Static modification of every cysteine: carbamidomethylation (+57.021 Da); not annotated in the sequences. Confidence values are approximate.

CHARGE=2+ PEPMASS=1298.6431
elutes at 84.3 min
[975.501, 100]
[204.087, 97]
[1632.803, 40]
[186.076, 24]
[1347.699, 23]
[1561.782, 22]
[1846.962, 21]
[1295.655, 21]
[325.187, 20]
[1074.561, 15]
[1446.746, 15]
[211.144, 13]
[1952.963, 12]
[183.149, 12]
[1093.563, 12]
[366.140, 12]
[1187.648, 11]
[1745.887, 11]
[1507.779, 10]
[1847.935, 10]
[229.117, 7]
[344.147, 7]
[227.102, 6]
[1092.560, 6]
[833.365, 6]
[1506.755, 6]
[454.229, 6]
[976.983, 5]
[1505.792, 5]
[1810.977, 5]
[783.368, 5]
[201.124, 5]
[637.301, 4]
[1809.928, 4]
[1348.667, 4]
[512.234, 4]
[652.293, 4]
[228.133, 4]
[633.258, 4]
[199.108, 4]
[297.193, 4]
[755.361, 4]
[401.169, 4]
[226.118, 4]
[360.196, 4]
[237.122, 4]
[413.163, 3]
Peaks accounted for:
* 360.196 = y3+ +ANR
* 637.301 = y5+ +YN
* 975.501 = y8+ +PQL
* 1074.561 = y9+ +V
* 1187.648 = y10+ +L
* 1347.699 = y11+ +C
* 1446.746 = y12+ +V
* 1561.782 = y13+ +D
* 1632.803 = y14+ +A
* 1745.887 = y15+ +I
* 1846.962 = y16+ +T
* 633.258 = b6-H2O+
* 833.365 = b8-H2O+
* 201.124 = internal VT
* 226.118 = internal PQ
* 229.117 = internal EV
* 325.187 = internal VPQ
* 344.147 = internal DEV
Proposed sequence: YSVGDEVTIADVCLVPQLYNANR 0.99
Theoretical neutral mass: 2595.2639 Da; Precursor mass error: +3.0 ppm; Bonds covered: 11 of 22; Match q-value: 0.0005; Source protein: maleylacetoacetate isomerase (DPMN_095973, A0A9D4L8X0); Taxon: Dreissena polymorpha; Neutral mass: 2595.272 Da

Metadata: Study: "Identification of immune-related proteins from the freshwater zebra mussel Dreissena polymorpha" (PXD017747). The sample analysed here came from Dreissena polymorpha. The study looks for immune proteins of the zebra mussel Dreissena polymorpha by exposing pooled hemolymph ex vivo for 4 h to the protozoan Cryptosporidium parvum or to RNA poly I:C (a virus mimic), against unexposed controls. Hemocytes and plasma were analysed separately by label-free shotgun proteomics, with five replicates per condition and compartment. Protein digestion was performed with trypsin. Which instrument? Q Exactive HF.